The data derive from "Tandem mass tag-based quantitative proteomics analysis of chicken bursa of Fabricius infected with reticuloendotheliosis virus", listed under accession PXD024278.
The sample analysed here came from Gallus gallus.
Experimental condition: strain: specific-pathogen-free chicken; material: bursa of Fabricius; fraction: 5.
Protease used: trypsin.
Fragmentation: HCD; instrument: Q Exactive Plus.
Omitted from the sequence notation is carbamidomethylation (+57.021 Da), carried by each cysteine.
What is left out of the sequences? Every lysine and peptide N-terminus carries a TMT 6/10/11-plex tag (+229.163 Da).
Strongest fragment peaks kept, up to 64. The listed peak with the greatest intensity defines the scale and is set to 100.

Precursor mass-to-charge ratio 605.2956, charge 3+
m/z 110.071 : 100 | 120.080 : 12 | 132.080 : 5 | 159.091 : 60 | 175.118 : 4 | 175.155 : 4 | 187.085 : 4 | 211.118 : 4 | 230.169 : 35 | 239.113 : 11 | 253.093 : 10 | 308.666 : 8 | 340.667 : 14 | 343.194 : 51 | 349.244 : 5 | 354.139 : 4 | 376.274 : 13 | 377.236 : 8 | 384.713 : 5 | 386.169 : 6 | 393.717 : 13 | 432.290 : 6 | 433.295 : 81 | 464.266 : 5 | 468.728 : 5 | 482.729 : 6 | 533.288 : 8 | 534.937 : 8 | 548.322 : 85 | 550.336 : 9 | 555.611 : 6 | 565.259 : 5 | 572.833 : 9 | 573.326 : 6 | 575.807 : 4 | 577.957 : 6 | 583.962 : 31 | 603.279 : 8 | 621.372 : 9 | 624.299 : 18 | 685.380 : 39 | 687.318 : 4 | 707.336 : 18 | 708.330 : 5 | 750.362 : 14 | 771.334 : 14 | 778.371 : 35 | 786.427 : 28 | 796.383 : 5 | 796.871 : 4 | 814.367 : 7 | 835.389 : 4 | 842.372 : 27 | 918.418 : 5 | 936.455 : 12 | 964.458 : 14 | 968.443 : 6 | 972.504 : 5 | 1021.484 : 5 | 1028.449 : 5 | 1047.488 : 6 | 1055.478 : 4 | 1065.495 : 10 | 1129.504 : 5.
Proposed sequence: FSCM(+15.99)AWTHDGK
Confidence in the match: 99%
Other contenders: none
Chemical formula: C74[13C]8H122N18[15N]2O22S2
Monoisotopic mass: 1812.8693 Da
Share of listed intensity explained: 76%
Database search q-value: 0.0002
Residues the ladder does not order: none
Assignments: 110.07 imm. H, 120.08 imm. F, 159.09 imm. W, 211.12 TH-CO internal, 230.17 intact tag, 239.11 TH internal, 253.09 HD internal, 343.19 y4^2, 349.24 a1, 354.14 THD internal, 376.27 y1, 377.24 b1, 384.71 y5-H2O^2, 393.72 y5^2, 433.30 y2, 464.27 b2, 548.32 y3, 583.96 parent-CH4SO^3, 624.30 b3, 685.38 y4, 707.34 b4-CH4SO, 771.33 b4, 778.37 b5-CH4SO, 786.43 y5, 842.37 b5, 972.50 y6, 1028.45 b6, 1065.50 b7-CH4SO, 1129.50 b7
Probably mixed in: EEDFFASHASSK, charge 3, m/z 604.98; its peaks: 550.34 y3, 603.28 b3, 621.37 y4, 1055.48 b7